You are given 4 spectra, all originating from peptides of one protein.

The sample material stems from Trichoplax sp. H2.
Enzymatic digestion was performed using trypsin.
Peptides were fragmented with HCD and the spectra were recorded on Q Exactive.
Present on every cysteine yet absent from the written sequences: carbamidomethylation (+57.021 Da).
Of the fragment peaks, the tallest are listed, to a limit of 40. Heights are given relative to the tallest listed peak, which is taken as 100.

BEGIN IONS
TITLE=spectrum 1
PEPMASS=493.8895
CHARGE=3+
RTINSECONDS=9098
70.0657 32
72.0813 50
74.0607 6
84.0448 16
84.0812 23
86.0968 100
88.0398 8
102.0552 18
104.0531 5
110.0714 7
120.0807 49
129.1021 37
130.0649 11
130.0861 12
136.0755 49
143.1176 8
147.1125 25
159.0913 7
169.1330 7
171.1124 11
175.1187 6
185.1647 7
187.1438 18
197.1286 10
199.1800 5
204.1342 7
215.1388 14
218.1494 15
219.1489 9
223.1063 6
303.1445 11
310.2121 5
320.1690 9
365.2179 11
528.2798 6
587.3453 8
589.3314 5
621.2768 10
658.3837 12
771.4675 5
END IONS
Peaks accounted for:
147.1125  y1
74.0607  y1 2+
218.1494  y2
365.2179  y3
528.2798  y4
320.1690  b2
621.2768  b4
129.1021  y1-H2O
130.0861  y1-NH3
303.1445  b2-NH3
84.0448  immonium E-H2O
84.0812  immonium K-NH3
88.0398  immonium D
102.0552  immonium E
120.0807  immonium F
136.0755  immonium Y
159.0913  immonium W
Putative IDs: {"YRWDEDSYFAK": "99%"}

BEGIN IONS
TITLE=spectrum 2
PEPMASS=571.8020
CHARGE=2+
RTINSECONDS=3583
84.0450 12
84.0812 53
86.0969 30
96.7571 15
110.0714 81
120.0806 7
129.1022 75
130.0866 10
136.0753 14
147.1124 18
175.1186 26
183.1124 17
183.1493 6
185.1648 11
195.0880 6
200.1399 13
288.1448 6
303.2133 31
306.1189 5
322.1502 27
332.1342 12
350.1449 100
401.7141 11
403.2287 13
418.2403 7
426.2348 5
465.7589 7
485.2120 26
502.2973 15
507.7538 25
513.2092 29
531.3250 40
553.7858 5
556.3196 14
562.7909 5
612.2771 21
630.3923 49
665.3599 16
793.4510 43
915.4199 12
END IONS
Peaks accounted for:
147.1124  y1
303.2133  y2
418.2403  y3
531.3250  y4
630.3923  y5
793.4510  y6
465.7589  y7 2+
350.1449  b3
513.2092  b4
612.2771  b5
129.1022  y1-H2O
130.0866  y1-NH3
332.1342  b3-H2O
84.0450  a1
322.1502  a3
485.2120  a4
562.7909  precursor-H2O 2+
84.0812  immonium K-NH3
86.0969  immonium L/I
110.0714  immonium H
136.0753  immonium Y
Putative IDs: {"(pyro)-QTHYVLDRK": "99%"}

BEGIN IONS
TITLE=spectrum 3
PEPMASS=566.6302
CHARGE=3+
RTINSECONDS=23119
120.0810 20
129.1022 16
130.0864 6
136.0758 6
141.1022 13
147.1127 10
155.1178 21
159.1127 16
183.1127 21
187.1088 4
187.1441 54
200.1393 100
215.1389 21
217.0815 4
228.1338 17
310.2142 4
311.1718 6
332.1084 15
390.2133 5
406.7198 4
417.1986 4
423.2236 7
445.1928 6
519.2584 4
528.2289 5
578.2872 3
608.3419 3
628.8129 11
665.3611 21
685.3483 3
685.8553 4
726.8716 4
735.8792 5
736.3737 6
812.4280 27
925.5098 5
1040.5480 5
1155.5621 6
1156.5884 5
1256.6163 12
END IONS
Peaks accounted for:
147.1127  y1
423.2236  y3
608.3419  y5
665.3611  y6
812.4280  y7
406.7198  y7 2+
925.5098  y8
1040.5480  y9
1155.5621  y10
578.2872  y10 2+
1256.6163  y11
628.8129  y11 2+
685.3483  y12 2+
735.8792  y13 2+
228.1338  b2
129.1022  y1-H2O
130.0864  y1-NH3
726.8716  y13-H2O 2+
311.1718  b3-H2O
200.1393  a2
187.1441  internal IT-CO
215.1389  internal IT
217.0815  internal TD
332.1084  internal TDD
390.2133  internal FGGK
445.1928  internal LTDD
120.0810  immonium F
685.8553  y12 2+ M+1
Putative IDs: {"NITLTDDIFGGKFEK": "99%"}

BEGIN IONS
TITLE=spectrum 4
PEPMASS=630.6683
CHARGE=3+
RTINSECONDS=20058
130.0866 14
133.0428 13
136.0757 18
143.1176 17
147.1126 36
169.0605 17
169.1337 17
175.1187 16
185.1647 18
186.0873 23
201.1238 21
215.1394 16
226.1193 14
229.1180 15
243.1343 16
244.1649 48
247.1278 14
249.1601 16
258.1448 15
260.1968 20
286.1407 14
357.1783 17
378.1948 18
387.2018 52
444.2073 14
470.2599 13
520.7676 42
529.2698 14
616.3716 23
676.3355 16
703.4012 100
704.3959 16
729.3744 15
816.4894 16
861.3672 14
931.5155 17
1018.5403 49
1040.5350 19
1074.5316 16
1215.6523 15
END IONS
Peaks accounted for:
147.1126  y1
260.1968  y2
616.3716  y6
703.4012  y7
816.4894  y8
931.5155  y9
1018.5403  y10
186.0873  b2
529.2698  b5
676.3355  b6
387.2018  b7 2+
1074.5316  b10
130.0866  y1-NH3
169.0605  b2-NH3
378.1948  b7-H2O 2+
201.1238  internal IS
229.1180  internal DI
258.1448  internal ISG
357.1783  internal GLAD
Putative IDs: {"GQTNKFPVSDISGLADLK": "99%"}

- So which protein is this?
  Lipoxygenase domain-containing protein (TRIADDRAFT_63720, B3RR87, Trichoplax adhaerens).

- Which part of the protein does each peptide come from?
  NITLTDDIFGGKFEK (38-52), GQTNKFPVSDISGLADLK (53-70), QTHYVLDRK (145-153), YRWDEDSYFAK (223-233).

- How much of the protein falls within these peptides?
  53 out of 660 residues (8%).